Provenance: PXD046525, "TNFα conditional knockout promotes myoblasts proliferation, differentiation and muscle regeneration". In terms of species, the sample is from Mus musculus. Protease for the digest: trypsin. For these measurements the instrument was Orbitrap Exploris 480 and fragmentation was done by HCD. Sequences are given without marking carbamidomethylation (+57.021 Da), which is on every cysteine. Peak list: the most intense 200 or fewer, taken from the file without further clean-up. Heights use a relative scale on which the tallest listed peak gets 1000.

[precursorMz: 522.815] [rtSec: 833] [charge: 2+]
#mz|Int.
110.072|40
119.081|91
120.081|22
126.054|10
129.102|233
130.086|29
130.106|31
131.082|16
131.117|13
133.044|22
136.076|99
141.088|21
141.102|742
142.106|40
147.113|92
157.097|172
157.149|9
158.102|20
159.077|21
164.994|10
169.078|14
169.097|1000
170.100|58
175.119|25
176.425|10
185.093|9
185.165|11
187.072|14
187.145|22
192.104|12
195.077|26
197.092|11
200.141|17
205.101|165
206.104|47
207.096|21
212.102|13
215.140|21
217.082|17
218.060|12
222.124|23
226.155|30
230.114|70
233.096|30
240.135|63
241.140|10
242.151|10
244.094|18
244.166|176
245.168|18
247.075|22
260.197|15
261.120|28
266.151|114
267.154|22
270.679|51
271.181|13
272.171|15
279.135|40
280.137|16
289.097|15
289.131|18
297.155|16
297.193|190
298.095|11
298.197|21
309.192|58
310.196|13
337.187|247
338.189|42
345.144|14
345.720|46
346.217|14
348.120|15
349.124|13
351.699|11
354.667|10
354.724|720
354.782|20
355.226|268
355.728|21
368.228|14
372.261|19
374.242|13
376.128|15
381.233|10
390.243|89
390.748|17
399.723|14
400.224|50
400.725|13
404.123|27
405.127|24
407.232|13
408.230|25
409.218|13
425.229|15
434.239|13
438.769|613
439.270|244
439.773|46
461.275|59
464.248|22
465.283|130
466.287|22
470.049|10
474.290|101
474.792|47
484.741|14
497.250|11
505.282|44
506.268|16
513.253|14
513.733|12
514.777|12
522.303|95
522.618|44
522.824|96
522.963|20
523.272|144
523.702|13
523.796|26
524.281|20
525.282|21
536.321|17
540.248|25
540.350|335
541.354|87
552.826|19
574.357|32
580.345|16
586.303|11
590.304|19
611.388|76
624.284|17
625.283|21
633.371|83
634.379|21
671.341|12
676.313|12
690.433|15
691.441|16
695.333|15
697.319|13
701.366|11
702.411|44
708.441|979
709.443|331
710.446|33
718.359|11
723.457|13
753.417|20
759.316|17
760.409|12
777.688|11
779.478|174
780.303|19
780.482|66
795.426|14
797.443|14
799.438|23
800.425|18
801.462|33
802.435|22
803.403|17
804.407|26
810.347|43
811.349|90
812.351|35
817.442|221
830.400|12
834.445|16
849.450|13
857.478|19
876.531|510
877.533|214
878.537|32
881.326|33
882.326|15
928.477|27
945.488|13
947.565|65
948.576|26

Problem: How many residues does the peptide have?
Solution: Residue count: 11.

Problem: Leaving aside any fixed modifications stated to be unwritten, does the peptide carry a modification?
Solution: Negative.

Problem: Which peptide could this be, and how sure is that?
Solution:
#1 PAPAPAPAKPK, secure, 99%

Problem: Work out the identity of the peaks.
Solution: 129.102 y1-H2O; 130.086 y1-NH3; 130.106 y1-H2O isotope; 141.102 a2; 142.106 a2 isotope; 147.113 y1; 169.097 b2; 170.100 b2 isotope; 200.141 int AK; 226.155 y2-H2O; 240.135 int APA; 241.140 int APA isotope; 244.166 y2; 245.168 y2 isotope; 266.151 b3; 267.154 b3 isotope; 270.679 y5^2+; 271.181 y5^2+ isotope; 297.193 int PAK; 298.197 int PAK isotope; 309.192 a4; 310.196 a4 isotope; 337.187 b4; 338.189 b4 isotope; 354.724 y7^2+; 355.226 y7^2+ isotope; 355.728 y7^2+ 2nd isotope; 368.228 int APAK; 372.261 y3; 390.243 y8^2+; 390.748 y8^2+ isotope; 434.239 b5; 438.769 y9^2+; 439.270 y9^2+ isotope; 439.773 y9^2+ 2nd isotope; 465.283 int PAPAK; 466.287 int PAPAK isotope; 474.290 y10^2+; 474.792 y10^2+ isotope; 505.282 b6; 540.350 y5; 541.354 y5 isotope; 611.388 y6; 708.441 y7; 709.443 y7 isotope; 710.446 y7 2nd isotope; 779.478 y8; 780.482 y8 isotope; 801.462 b9; 876.531 y9; 877.533 y9 isotope; 878.537 y9 2nd isotope; 947.565 y10; 948.576 y10 isotope

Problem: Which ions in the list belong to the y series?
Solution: y1, y2, y3, y5, y6, y7, y8, y9 and y10.

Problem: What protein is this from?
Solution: Myosin light chain 1/3, skeletal muscle isoform (Myl1, P05977), residues 18 to 28.

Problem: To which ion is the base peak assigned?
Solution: The peak at m/z 169.097 belongs to b2, i.e. the first 2 residues (PA), charge 1+.

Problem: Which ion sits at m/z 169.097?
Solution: The peak at m/z 169.097 is b2: the first 2 residues (PA), charge 1+.